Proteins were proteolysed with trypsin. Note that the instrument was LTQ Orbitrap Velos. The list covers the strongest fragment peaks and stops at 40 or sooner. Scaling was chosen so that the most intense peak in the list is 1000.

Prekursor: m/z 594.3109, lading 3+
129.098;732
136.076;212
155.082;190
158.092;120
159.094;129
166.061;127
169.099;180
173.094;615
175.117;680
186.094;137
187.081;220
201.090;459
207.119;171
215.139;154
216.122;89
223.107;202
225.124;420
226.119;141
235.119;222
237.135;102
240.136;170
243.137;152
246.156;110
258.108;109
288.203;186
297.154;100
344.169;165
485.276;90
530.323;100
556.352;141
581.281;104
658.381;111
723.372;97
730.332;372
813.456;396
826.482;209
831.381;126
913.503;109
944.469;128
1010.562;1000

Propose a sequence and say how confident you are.
AEAGEGQKPSPAQLELR [99%]

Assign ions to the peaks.
  1010.562 y9
  175.117 y1
  173.094 a2
  201.090 b2
  826.482 y7
  288.203 y2
  158.092 y1-NH3
  658.381 y5
  913.503 y8
  258.108 int(EAG)
  297.154 int(PAQ)
  530.323 y4